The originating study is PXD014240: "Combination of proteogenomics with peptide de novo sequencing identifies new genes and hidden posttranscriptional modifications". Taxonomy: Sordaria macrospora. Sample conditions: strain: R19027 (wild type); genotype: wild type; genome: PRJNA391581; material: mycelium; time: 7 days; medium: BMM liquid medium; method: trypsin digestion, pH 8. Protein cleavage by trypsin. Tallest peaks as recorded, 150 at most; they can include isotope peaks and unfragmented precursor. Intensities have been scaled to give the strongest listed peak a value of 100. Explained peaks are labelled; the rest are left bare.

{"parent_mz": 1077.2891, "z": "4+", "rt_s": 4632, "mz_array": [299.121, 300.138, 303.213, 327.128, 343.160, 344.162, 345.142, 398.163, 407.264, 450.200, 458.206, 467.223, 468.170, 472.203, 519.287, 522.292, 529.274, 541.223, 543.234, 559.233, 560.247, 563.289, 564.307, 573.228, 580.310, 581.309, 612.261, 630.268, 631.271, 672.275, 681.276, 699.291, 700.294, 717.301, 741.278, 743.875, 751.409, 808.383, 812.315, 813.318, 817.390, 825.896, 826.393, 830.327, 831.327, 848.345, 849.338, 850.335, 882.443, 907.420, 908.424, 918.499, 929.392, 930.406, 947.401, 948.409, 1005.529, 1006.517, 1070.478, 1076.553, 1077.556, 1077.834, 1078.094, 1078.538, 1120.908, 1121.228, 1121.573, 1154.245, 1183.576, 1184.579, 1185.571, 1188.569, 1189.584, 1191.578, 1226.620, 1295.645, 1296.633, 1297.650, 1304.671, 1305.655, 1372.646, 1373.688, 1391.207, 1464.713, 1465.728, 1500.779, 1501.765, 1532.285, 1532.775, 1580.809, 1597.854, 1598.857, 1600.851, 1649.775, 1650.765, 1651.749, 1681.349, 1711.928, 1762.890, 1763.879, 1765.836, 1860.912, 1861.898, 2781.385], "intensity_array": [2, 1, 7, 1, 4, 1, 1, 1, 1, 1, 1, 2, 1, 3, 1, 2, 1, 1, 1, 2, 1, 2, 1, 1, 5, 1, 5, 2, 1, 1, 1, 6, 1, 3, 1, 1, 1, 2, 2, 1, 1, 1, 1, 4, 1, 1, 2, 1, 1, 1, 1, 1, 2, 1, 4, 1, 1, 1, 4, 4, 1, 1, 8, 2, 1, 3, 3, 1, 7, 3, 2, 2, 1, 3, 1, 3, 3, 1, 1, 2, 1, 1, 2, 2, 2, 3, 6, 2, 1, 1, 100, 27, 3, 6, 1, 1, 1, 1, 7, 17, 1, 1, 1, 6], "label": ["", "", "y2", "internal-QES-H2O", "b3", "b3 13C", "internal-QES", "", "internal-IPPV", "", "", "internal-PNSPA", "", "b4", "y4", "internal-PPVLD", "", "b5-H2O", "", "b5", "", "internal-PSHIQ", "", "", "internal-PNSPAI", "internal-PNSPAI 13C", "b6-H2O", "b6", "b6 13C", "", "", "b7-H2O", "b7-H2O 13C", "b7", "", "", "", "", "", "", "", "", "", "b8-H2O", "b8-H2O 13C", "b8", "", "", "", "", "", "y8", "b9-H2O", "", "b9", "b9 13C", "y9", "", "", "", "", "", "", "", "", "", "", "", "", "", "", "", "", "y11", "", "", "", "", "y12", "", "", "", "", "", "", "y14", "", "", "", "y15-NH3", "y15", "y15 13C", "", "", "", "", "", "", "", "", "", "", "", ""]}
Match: DVQESASMVPNSPAIPSHIQTENYIPPVLDASSQAITDKR, 90%
Calculated monoisotopic mass: 4305.1223 Da
Explained intensity: 59%
Backbone bonds with an ion: 15 of 39
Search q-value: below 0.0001
From protein: Uncharacterized protein (SMACR_04373, A0A8S8ZHL8)
Position in protein: 126-165
Neutral mass: 4305.127 Da
Stretches of unproven order: D1-Q3, P10-I25, P27-V28, D30-A31, S33-I36, T37-D38, K39-R40